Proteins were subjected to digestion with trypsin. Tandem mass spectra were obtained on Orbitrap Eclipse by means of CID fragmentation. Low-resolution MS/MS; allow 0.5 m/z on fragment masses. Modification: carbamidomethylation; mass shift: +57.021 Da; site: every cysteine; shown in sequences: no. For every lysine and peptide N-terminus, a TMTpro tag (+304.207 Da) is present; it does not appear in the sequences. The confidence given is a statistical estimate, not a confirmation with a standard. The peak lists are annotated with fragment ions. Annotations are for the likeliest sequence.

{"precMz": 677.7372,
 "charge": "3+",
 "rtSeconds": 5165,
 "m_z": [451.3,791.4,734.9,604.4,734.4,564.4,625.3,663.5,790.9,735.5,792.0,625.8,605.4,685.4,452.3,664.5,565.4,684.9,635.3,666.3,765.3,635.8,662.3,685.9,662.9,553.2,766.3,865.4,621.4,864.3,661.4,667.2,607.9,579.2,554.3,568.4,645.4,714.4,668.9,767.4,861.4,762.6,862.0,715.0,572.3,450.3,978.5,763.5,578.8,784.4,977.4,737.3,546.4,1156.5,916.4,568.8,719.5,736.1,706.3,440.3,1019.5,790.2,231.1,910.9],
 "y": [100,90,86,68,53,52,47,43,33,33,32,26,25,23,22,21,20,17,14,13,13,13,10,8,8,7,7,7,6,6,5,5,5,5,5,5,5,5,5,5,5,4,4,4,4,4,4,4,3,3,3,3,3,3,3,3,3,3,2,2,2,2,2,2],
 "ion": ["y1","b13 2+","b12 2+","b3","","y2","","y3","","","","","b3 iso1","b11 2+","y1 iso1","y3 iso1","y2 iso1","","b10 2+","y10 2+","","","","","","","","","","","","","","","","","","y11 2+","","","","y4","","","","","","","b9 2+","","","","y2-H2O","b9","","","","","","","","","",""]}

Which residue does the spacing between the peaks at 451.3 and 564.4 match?
The residue matching the gap of 113.1 is leucine or isoleucine (L/I), residue mass 113.1.

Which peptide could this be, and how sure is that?
1. DAIPPGADDLVVLK (99%)

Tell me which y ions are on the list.
y1, y2, y3, y4, y10 and y11.

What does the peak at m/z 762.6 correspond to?
The signal at m/z 762.6 corresponds to y4, namely the last 4 residues (VVLK), charge 1+.